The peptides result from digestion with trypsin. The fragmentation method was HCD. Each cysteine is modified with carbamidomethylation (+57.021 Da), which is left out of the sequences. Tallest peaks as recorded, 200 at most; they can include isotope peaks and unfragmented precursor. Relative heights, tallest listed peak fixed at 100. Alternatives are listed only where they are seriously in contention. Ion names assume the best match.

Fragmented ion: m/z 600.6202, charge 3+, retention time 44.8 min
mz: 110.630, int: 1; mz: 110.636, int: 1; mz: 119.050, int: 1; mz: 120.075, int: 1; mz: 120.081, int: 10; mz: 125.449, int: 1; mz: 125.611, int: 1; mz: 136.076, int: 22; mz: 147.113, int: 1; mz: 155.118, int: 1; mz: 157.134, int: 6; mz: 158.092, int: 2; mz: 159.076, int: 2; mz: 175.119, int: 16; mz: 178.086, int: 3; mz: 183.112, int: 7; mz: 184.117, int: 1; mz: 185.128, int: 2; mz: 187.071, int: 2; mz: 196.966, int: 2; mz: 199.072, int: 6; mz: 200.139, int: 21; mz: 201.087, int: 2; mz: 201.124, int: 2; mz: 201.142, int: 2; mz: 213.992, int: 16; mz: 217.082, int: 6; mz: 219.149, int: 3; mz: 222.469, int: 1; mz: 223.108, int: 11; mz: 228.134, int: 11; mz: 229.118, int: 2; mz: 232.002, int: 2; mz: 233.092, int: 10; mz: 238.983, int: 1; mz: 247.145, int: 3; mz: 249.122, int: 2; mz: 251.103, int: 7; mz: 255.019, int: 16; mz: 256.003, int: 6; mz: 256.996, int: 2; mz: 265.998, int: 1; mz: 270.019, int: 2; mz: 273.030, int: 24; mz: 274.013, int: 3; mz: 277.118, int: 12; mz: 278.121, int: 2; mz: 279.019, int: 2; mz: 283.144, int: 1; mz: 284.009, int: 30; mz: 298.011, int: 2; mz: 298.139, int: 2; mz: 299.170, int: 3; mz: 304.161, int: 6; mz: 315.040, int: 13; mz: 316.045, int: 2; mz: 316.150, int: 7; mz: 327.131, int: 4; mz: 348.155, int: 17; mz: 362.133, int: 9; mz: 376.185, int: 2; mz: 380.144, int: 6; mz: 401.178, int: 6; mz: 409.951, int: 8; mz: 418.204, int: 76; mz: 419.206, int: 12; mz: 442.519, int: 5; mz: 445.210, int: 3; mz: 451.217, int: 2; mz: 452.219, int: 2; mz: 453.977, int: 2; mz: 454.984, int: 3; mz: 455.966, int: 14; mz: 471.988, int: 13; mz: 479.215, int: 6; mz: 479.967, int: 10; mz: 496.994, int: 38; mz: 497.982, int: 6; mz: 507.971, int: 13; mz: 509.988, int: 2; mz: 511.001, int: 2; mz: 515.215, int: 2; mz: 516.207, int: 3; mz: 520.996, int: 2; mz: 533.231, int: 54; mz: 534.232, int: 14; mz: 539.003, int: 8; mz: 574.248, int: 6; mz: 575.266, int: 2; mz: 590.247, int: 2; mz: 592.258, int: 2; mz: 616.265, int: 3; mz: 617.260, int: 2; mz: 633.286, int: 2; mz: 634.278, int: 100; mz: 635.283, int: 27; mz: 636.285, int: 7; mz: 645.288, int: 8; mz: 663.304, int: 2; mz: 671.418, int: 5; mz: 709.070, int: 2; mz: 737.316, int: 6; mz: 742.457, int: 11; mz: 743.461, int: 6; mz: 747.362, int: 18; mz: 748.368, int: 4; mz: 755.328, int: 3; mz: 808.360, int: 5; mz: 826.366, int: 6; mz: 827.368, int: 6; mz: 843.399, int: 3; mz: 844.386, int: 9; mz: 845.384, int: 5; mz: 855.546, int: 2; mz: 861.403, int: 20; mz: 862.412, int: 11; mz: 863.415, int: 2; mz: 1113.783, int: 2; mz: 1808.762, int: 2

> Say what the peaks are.
120.081 -> immonium F; 136.076 -> immonium Y; 157.134 -> internal AI-CO; 158.092 -> y1-NH3; 175.119 -> y1; 185.128 -> internal AI; 199.072 -> internal SE-H2O; 200.139 -> internal IN-CO; 201.087 -> internal EA; 201.124 -> internal EV-CO; 201.142 -> internal IN-CO isotope; 217.082 -> internal SE; 219.149 -> internal VF-CO; 223.108 -> a2; 228.134 -> internal IN; 229.118 -> internal EV; 233.092 -> b2-H2O; 247.145 -> internal VF; 249.122 -> internal FE-CO; 251.103 -> b2; 277.118 -> internal FE; 278.121 -> internal FE isotope; 298.139 -> internal SEV-H2O; 299.170 -> internal AIN; 304.161 -> y2; 316.150 -> internal SEV; 348.155 -> internal FEA; 362.133 -> b3-H2O; 376.185 -> internal EVF; 380.144 -> b3; 401.178 -> y3-NH3; 418.204 -> y3; 419.206 -> y3 isotope; 451.217 -> a4; 479.215 -> b4; 516.207 -> y4-NH3; 533.231 -> y4; 534.232 -> y4 isotope; 616.265 -> y5-H2O; 634.278 -> y5; 635.283 -> y5 isotope; 636.285 -> y5 2nd isotope; 737.316 -> b6-H2O; 747.362 -> y6; 748.368 -> y6 isotope; 755.328 -> b6; 826.366 -> b7; 827.368 -> b7 isotope; 843.399 -> y7-H2O; 844.386 -> y7-NH3; 845.384 -> y7-NH3 isotope; 861.403 -> y7; 862.412 -> y7 isotope; 863.415 -> y7 2nd isotope

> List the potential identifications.
YSEVFEAINITN[Deamidated]NER, 99%

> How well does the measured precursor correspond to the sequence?
The computed m/z is 600.6197; the error is therefore +0.8 ppm.

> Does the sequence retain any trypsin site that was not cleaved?
No site was missed.

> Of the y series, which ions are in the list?
y1, y2, y3, y4, y5, y6 and y7.

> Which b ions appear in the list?
b2, b3, b4, b6 and b7.